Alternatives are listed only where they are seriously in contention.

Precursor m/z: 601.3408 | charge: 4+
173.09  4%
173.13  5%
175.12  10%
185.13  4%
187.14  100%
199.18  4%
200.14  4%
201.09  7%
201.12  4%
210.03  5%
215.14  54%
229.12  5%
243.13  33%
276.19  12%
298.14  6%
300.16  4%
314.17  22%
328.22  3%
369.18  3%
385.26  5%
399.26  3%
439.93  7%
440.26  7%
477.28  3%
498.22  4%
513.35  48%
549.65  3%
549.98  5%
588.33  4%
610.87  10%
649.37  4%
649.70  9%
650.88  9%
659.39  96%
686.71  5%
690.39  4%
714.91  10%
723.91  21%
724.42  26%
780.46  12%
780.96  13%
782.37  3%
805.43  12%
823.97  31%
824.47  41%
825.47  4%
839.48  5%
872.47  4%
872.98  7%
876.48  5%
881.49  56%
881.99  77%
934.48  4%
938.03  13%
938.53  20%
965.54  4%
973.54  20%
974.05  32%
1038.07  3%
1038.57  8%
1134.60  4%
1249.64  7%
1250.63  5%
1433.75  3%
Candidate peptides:
  TLLEAIDSIEPPKRPNDKPLR	0.99
Mods: none
Formula: C106H180N30O33
Calculated monoisotopic mass: 2401.3329 Da
Precursor error: +0.5 ppm
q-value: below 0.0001
Observed mass: 2401.334 Da
Peak identities: {"int. EA-CO": 173.09, "int. SI-CO": 173.13, "y1": 175.12, "int. AI": 185.13, "a2": 187.14, "int. EA": 201.09, "int. SI": 201.12, "b2": 215.14, "int. ID": 229.12, "int. LE": 243.13, "int. AID": 300.16, "int. LEA": 314.17, "b3": 328.22, "y3": 385.26, "y11^3+": 439.93, "y11^3+ isotope": 440.26, "y4": 513.35, "y14^3+": 549.65, "y14^3+ isotope": 549.98, "y10^2+": 610.87, "y17^3+": 649.37, "y11-NH3^2+": 650.88, "y11^2+": 659.39, "y12-H2O^2+": 714.91, "y12^2+": 723.91, "y6-H2O": 724.42, "y13^2+": 780.46, "y13^2+ isotope": 780.96, "y14^2+": 823.97, "y14^2+ isotope": 824.47, "y7": 839.48, "y15-H2O^2+": 872.47, "y15-NH3^2+": 872.98, "y15^2+": 881.49, "y15^2+ isotope": 881.99, "y16^2+": 938.03, "b9-H2O": 938.53, "y17^2+": 973.54, "y17^2+ isotope": 974.05, "y18^2+": 1038.07}

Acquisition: The sample was taken from Fusarium graminearum. Sample conditions: extract: stress granule-enriched fraction. Proteins were subjected to digestion with trypsin. The spectra were recorded on Q Exactive.